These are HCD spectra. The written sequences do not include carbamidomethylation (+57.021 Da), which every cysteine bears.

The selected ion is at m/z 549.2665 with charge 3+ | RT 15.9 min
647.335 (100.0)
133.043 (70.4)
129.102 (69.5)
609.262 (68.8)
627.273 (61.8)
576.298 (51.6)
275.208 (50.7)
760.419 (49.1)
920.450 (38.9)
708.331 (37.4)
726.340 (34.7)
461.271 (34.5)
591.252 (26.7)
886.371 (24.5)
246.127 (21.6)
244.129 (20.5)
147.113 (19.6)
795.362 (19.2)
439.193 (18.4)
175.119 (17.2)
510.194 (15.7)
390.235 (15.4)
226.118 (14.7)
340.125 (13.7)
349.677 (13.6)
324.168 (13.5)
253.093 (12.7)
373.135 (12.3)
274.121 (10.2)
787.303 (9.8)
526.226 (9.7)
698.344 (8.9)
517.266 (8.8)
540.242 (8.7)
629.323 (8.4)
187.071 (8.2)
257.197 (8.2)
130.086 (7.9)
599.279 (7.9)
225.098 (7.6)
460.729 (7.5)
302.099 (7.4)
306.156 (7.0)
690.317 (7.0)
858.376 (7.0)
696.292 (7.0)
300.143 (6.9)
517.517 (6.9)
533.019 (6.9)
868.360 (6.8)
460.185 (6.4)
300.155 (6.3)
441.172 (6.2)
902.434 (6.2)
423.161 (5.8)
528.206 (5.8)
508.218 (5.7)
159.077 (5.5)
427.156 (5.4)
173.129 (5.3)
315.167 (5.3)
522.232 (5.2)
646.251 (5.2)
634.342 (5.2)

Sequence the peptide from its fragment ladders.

Precursor neutral mass is 1644.778 Da (m/z 549.2665, charge state 3+).

In the y series, reading runs from the C-terminus and begins at water plus a proton (19.018):
y1 147.113: +128.095 = K
y2 275.208: +128.095 = K
y3 390.235: +115.027 = D
y4 461.271: +71.036 = A
y5 576.298: +115.027 = D
y6 647.335: +71.037 = A
y7 760.419: +113.084 = L/I
y8 920.450: +160.031 = C(+57.02)
From the last y ion to the whole peptide (MH+): 725.33 = a gap (residues unknown)

b series, reading in from the N-terminus, initial value a proton (1.007):
b 324.168: +323.161 = a gap (residues unknown)
b 439.193: +115.025 = D
b 526.226: +87.033 = S
b 627.273: +101.047 = T
b 726.340: +99.067 = V
b 886.371: +160.031 = C(+57.02)

Together the steps give {323.161}DSTVCLADADKK, with each open stretch written as its mass. Each L may be isoleucine.

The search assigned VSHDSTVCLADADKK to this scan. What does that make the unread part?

Gap 323.161 -> VSH (323.159)
Total: 1644.778 Da calculated, 1644.778 Da from the precursor.

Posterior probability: 99%
Fragment matches:
147.11 y1
275.21 y2
390.24 y3
461.27 y4
576.30 y5
647.34 y6
760.42 y7
920.45 y8
460.73 y8++
324.17 b3
439.19 b4
526.23 b5
627.27 b6
726.34 b7
886.37 b8
129.10 y1-H2O
130.09 y1-NH3
257.20 y2-H2O
629.32 y6-H2O
315.17 y6-H2O++
902.43 y8-H2O
306.16 b3-H2O
508.22 b5-H2O
609.26 b6-H2O
708.33 b7-H2O
868.36 b8-H2O
599.28 a6
698.34 a7
858.38 a8
159.08 int(AD-CO)
187.07 int(AD)
225.10 int(SH)
244.13 int(DK)
246.13 int(CL-CO)
253.09 int(HD)
274.12 int(CL)
300.16 int(LAD)
302.10 int(DAD)
340.13 int(SHD)
373.14 int(ADAD)
427.16 int(SHDS)
441.17 int(HDST)
460.19 int(CLAD)
133.04 C(cam) immonium